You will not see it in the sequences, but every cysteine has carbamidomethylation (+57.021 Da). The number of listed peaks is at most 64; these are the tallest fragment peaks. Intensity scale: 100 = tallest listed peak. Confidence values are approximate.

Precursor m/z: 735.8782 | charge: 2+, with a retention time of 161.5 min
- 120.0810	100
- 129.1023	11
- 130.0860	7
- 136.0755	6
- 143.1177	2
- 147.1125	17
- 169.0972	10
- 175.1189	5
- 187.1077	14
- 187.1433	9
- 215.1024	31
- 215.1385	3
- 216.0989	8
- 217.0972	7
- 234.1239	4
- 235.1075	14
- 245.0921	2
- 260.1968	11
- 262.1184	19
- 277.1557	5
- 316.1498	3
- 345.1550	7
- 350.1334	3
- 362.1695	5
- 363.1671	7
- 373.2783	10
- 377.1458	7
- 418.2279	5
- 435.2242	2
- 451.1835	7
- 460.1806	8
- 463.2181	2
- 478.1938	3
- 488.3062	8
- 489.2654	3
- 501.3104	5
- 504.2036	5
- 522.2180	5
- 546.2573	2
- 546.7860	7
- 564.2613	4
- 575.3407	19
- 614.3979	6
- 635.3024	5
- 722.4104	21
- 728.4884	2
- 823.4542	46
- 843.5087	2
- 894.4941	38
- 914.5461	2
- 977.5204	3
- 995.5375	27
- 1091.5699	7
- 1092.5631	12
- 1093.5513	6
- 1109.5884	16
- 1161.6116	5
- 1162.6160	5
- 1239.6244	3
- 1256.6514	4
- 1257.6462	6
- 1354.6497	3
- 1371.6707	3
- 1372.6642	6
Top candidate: VDFNTATFSDILK
Match confidence: 0.99
Modified residues: none
Chemical formula: C67H103N15O22
Mass error: +1.1 ppm
Intensity explained: 81%
Bond coverage: 12 of 12
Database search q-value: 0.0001
Measured neutral mass: 1469.742 Da
Order not shown by the fragments: none
Fragment annotation:
- 120.08: immonium F
- 129.10: y1-18
- 130.09: y1-17
- 147.11: y1
- 187.11: a2
- 215.10: b2
- 216.10: internal NT
- 217.10: internal FS-18
- 234.12: internal FN-28
- 235.11: internal FS
- 260.20: y2
- 262.12: internal FN
- 316.15: internal SDI
- 345.16: internal FNT-18
- 350.13: internal FSD
- 362.17: b3
- 363.17: internal FNT
- 373.28: y3
- 377.15: internal DFN
- 451.18: internal TFSD
- 463.22: internal FSDI
- 478.19: internal DFNT
- 488.31: y4
- 489.27: y9-18^2
- 546.79: y10-17^2
- 575.34: y5
- 722.41: y6
- 823.45: y7
- 894.49: y8
- 977.52: y9-18
- 995.54: y9
- 1091.57: y10-18
- 1092.56: y10-17
- 1109.59: y10
- 1239.62: y11-17
- 1256.65: y11
- 1257.65: y11 13C
- 1354.65: y12-17
- 1371.67: y12

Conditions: The digesting enzyme was trypsin. The data come from Q Exactive.